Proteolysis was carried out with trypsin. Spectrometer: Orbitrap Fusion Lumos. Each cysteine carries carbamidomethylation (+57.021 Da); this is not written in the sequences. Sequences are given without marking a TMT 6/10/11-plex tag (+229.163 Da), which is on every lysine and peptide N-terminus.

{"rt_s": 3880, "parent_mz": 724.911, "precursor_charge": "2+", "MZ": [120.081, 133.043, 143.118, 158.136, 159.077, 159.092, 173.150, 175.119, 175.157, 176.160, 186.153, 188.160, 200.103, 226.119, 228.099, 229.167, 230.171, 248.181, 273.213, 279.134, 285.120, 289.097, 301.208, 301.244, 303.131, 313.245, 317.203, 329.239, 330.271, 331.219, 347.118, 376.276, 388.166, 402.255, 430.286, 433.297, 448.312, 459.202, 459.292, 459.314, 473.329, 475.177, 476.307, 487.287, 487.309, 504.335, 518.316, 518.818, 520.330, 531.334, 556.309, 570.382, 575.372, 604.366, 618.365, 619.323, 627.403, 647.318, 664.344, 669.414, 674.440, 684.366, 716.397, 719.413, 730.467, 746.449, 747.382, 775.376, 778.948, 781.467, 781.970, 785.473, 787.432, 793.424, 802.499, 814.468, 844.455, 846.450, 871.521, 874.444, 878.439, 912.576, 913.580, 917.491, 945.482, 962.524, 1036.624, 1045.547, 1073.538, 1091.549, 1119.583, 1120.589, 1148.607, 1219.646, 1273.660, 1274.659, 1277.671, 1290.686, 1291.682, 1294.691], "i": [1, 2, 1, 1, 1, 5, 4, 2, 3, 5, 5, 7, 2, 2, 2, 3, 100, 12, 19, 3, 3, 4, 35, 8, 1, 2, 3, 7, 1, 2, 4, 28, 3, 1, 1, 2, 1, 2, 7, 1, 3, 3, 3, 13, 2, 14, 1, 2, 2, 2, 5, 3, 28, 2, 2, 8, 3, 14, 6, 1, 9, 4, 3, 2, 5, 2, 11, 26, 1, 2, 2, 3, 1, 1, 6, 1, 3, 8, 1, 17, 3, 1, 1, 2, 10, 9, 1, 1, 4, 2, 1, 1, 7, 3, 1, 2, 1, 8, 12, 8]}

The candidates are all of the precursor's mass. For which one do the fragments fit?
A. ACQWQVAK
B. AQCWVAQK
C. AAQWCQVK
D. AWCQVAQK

D, namely AWCQVAQK.

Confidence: 0.99
Fragment assignments: 376.276 = y1 | 504.335 = y2 | 575.372 = y3 | 674.440 = y4 | 802.499 = y5 | 962.524 = y6 | 1148.607 = y7 | 301.208 = b1 | 487.287 = b2 | 647.318 = b3 | 775.376 = b4 | 874.444 = b5 | 945.482 = b6 | 1073.538 = b7 | 487.309 = y2-NH3 | 785.473 = y5-NH3 | 273.213 = a1 | 459.292 = a2 | 619.323 = a3 | 747.382 = a4 | 846.450 = a5 | 917.491 = a6 | 1045.547 = a7 | 716.397 = p-NH3 2+ | 200.103 = internal AQ | 289.097 = internal CQ | 347.118 = internal WC | 388.166 = internal CQV | 459.202 = internal CQVA | 475.177 = internal WCQ | 133.043 = immonium C(cam) | 159.092 = immonium W | 230.171 = whole tag